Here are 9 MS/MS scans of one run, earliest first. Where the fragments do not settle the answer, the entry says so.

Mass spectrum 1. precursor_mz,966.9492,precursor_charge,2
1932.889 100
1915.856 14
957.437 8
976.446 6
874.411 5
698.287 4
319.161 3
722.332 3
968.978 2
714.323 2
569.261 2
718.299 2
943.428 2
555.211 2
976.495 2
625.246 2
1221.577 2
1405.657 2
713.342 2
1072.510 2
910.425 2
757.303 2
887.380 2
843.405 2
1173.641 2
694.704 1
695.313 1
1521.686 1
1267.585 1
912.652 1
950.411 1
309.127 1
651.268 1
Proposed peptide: NANLDNAMIGNHVSYDGK
Probability: 90%
Calculated mass: 1931.8796 Da
Order not fixed by the main ion series: N1-A2, N3-D5, N6-I9, G10-V13, S14-Y15, D16-K18
Fragment assignments:
ion	m/z
y3+	319.161
y5+	569.261
b6-NH3+	625.246
b7-H2O+	695.313
y16++	874.411
b9+	957.437
y9+	976.446
y10-NH3+	1072.510
y13+	1405.657
p+	1932.889

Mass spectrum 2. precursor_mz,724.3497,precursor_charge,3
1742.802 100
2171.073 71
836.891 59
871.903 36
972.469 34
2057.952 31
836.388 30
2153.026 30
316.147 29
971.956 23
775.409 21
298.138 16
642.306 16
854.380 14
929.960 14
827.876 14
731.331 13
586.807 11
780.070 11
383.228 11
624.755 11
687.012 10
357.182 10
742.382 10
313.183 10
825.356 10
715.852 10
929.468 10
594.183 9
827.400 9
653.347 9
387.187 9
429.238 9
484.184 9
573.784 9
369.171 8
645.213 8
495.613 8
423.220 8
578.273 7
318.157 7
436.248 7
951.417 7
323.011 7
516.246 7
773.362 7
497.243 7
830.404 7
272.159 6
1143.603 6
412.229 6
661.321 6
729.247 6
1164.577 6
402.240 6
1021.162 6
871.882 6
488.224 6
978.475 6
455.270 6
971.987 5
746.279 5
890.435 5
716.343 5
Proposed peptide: IDSIAQNFQYTDGSVNKDR
Probability: 90%
Calculated mass: 2170.0291 Da
Protein match: 6-phosphogluconolactonase, cycloisomerase 2 family (SAMN05444388_102229, A0A1M5IS92)
Position in protein: 147-165
Order not fixed by the main ion series: Q6-N7, F8-T11, G13-R19
Fragment assignments:
ion	m/z
int. SIA	272.159
b3-H2O+	298.138
b3+	316.147
int. DSIA	387.187
b4+	429.238
b7+	742.382
y7+	775.409
y14-H2O++	827.400
y14-NH3++	827.876
y14++	836.388
y14++ M+1	836.891
y15++	871.903
y8+	890.435
y17++	971.956
y15+	1742.802
y18+	2057.952

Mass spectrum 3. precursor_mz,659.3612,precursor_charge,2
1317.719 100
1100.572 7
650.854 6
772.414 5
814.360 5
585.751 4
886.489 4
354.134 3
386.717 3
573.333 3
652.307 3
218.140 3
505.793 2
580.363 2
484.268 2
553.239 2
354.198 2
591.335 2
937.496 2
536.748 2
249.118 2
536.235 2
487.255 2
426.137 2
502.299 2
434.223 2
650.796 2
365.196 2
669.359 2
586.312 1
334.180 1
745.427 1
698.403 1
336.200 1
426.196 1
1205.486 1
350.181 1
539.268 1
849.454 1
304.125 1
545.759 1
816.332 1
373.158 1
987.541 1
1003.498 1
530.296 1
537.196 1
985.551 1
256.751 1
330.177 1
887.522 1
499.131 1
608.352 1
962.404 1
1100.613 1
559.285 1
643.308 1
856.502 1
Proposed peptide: [-17.0265]-QRLQVYLTDAK
Probability: 90%
Calculated mass: 1316.7089 Da
Protein match: Putative porin (SAMN05444388_11364, A0A1M5UA42)
Position in protein: 239-249
Order not fixed by the main ion series: Q1-L3, Q4-V5, Y6-L7
Fragment assignments:
ion	m/z
y4+	434.223
b8-H2O++	484.268
b10++	586.312
b5-NH3+	591.335
b5+	608.352
p-NH3++	650.854
y8+	937.496
b8+	985.551
b9+	1100.572
p+	1317.719

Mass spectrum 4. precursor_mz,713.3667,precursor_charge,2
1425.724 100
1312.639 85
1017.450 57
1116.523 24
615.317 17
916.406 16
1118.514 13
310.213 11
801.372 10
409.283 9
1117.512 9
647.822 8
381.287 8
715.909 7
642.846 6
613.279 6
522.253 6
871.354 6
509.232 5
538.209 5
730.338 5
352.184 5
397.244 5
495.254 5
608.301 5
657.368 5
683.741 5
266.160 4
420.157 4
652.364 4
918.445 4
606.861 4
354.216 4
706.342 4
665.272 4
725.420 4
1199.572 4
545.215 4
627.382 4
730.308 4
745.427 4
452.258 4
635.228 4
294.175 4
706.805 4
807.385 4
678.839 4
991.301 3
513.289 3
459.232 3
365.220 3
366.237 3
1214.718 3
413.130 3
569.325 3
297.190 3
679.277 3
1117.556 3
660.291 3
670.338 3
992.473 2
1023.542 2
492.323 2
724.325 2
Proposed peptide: IPVVTDADYSAFK
Probability: 99%
Calculated mass: 1424.7187 Da
Protein match: Carboxyl-terminal processing peptidase-3 (Fjoh_0972, A5FLB4)
Position in protein: 425-437
Order not fixed by the main ion series: F12-K13
Fragment assignments:
ion	m/z
y2+	294.175
b3+	310.213
y3+	365.220
a4+	381.287
int. PVVT	397.244
b4+	409.283
y4+	452.258
b5-H2O+	492.323
y9++	509.232
y11++	608.301
y5+	615.317
y12-H2O++	647.822
y6+	730.338
y7+	801.372
y8+	916.406
y9+	1017.450
y10+	1116.523
y12+	1312.639
p+	1425.724

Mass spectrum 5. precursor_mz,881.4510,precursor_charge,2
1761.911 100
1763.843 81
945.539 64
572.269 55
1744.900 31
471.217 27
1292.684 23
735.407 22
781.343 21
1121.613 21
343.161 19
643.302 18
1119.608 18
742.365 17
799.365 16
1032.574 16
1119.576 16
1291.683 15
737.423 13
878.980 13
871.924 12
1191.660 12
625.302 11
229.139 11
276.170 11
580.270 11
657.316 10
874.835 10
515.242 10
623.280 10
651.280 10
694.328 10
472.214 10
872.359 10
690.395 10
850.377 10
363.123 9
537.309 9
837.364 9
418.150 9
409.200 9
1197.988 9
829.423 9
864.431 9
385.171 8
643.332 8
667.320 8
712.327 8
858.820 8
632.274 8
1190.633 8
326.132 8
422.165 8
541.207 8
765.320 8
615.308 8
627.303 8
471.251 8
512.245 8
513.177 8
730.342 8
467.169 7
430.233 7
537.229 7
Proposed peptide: NIDQTASSPLAQELFK
Probability: 90%
Calculated mass: 1760.8945 Da
Order not fixed by the main ion series: N1-D3, P9-L10, A11-K16
Fragment assignments:
ion	m/z
y2-H2O+	276.170
b3-NH3+	326.132
b3+	343.161
b4+	471.217
b5+	572.269
a6+	615.308
b6-H2O+	625.302
b6+	643.302
b7-H2O+	712.327
b7+	730.342
y6+	735.407
b8-H2O+	799.365
y8+	945.539
y9+	1032.574
y10+	1119.608
y11+	1190.633
y12+	1291.683
y12+ M+1	1292.684
p+	1761.911

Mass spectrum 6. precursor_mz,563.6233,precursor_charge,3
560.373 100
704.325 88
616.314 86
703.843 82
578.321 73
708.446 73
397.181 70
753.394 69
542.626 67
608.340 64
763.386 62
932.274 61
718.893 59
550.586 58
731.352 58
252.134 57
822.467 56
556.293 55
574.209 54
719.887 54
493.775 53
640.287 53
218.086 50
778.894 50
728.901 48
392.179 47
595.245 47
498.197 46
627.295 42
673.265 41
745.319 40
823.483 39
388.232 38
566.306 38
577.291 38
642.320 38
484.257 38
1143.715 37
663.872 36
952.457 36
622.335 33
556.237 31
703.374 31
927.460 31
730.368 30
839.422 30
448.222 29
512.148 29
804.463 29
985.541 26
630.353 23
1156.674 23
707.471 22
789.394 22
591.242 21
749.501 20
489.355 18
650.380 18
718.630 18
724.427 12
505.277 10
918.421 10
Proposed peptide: SM[+15.9949]QIDLYDFATLKK
Probability: 90%
Calculated mass: 1687.8491 Da
Order not fixed by the main ion series: S1-Q3, I4-D5, D8-F9, A10-K14
Fragment assignments:
ion	m/z
y8-H2O++	484.257
y5+	560.373
b5-NH3+	574.209
b5+	591.242
y11++	663.872
b6+	704.325
y12-H2O++	718.893
y7-H2O+	804.463
y7+	822.467
b8-CH4SO+	918.421
y8+	985.541

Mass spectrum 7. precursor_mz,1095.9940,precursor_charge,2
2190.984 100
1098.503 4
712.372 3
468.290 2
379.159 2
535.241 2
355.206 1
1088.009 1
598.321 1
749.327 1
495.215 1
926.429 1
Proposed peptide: GPGEATGSFALEC[+57.0215]AMDELAHK
Probability: 60%
Other candidates: another sequence or form, 40%
Fragment assignments:
ion	m/z
y3+	355.206
y4+	468.290
b6-H2O+	495.215
y6+	712.372
p+	2190.984

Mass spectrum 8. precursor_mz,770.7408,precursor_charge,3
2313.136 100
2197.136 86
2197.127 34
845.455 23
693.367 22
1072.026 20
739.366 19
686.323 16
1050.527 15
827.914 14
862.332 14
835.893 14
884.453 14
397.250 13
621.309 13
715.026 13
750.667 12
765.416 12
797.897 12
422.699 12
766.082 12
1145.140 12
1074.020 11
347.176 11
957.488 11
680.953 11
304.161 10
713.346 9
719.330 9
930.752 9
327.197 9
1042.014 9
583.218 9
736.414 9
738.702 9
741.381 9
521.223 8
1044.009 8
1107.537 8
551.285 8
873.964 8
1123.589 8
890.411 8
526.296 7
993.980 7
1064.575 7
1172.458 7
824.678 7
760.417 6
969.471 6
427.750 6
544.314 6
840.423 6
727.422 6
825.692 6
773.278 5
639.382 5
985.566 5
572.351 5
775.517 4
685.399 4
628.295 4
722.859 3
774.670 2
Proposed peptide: LPSVFLSQLNKNEFAAFQEK
Probability: 90%
Calculated mass: 2309.2056 Da
Order not fixed by the main ion series: S3-V4, L6-L9, N10-N12, F17-K20
Fragment assignments:
ion	m/z
y6++	347.176
b4+	397.250
b5-H2O+	526.296
b5+	544.314
y4+	551.285
b6-H2O+	639.382
y6+	693.367
y7+	840.423
y16++	957.488
y8+	969.471
b9+	985.566
y18-NH3++	1042.014
y18++	1050.527
y19+	2197.127

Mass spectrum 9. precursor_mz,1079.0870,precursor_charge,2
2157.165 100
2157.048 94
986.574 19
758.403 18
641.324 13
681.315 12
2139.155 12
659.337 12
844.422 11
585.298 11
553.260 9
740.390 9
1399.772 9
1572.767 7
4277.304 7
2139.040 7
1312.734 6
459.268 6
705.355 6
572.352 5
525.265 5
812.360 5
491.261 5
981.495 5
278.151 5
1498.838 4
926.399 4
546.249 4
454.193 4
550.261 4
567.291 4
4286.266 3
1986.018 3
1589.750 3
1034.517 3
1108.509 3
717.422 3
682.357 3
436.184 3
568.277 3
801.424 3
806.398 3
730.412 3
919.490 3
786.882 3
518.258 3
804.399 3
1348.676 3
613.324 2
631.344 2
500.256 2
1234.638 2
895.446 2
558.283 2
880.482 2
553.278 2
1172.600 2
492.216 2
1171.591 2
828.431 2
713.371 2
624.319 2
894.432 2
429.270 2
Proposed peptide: TAASGGTIVSPTQPGFLLGNLR
Probability: 90%
Calculated mass: 2156.1590 Da
Protein match: Hypothetical lipoprotein (Fjoh_1436, A5FJZ6)
Position in protein: 267-288
Order not fixed by the main ion series: T1-T7, P11-Q13, P14-L17, G19-R22
Fragment assignments:
ion	m/z
y4+	459.268
a7+	518.258
b7+	546.249
y5+	572.352
a8+	631.344
b8-H2O+	641.324
b8+	659.337
a9+	730.412
b9-H2O+	740.390
b9+	758.403
y9+	986.574
b13+	1171.591
b13+ M+1	1172.600
y12+	1312.734
y13+	1399.772
y14+	1498.838
p+	2157.165

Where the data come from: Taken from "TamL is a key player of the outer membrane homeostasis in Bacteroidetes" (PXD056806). organism=Flavobacterium johnsoniae. Conditions of this sample: medium: CYE medium. For digestion, trypsin was used. What were the spectra measured on? timsTOF Pro.